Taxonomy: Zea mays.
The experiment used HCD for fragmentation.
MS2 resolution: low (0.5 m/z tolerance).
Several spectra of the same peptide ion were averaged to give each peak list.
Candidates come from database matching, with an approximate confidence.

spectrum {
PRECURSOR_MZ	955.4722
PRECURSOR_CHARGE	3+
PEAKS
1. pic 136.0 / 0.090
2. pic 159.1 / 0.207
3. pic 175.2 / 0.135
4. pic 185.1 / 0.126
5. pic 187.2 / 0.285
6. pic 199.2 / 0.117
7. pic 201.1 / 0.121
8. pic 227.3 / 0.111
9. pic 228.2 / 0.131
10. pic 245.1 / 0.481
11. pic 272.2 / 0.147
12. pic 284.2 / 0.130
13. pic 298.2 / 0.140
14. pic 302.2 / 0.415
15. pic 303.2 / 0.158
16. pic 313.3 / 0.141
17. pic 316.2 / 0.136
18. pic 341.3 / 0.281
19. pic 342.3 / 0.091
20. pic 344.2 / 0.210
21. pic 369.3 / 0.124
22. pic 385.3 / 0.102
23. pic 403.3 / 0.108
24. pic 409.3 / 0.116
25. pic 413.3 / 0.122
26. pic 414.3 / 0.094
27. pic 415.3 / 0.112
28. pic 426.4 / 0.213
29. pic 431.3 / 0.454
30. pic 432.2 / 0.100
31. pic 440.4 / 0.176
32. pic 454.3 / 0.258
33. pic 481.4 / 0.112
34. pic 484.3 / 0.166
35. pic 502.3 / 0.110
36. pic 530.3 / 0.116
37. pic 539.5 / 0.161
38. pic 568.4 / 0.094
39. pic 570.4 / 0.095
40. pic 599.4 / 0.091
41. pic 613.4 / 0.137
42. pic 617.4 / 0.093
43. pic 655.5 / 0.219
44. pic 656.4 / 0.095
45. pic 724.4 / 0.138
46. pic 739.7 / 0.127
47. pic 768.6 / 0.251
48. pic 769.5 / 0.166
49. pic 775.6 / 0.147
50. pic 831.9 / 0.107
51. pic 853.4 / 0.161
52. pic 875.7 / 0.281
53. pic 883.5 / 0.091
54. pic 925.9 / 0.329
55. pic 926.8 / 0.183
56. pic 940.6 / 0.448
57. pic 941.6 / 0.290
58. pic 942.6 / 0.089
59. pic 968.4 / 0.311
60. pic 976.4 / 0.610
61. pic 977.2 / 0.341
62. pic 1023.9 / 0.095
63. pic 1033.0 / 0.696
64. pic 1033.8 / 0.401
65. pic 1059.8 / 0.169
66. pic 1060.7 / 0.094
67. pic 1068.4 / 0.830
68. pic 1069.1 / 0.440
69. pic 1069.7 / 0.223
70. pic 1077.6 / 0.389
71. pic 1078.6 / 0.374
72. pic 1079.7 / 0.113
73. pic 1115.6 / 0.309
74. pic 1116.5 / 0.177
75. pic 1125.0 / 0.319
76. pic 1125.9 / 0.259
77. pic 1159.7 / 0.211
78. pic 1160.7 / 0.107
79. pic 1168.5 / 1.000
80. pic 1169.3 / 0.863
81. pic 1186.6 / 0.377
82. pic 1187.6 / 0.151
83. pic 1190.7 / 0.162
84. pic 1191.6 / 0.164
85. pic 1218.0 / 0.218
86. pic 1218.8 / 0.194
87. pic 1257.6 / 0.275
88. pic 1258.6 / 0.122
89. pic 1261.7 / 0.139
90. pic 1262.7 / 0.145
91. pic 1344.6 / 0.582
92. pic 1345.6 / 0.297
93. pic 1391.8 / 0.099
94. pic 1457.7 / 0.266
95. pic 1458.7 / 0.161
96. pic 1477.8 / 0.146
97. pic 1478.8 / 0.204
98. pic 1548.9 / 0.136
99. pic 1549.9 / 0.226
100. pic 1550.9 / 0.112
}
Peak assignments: 175.2 [y1], 440.4 [y3], 568.4 [y4], 655.5 [y5], 768.6 [y6], 883.5 [y7], 940.6 [y8], 1077.6 [y9], 539.5 [y9++], 1190.7 [y10], 1261.7 [y11], 1477.8 [y13], 739.7 [y13++], 1548.9 [y14], 925.9 [y17++], 976.4 [y18++], 1033.0 [y19++], 1068.4 [y20++], 1125.0 [y21++], 1168.5 [y22++], 1218.0 [y23++], 187.2 [b2], 302.2 [b3], 431.3 [b4], 530.3 [b5], 617.4 [b6], 284.2 [b3-H2O], 159.1 [a2], 403.3 [a4], 502.3 [a5], 432.2 [b4 isotope], 656.4 [y5 isotope], 941.6 [y8 isotope]
Rank 1: DADEVSLALTTSIASEALHGDISQHQR
ID confidence: 0.99
PTMs: none; Elemental formula: C119H194N36O46; Monoisotopic mass: 2863.3948 Da; Protein match: DEAD-box ATP-dependent RNA helicase 3A, chloroplastic (RH3A, A0A1D6GDY8); Taxon: Zea mays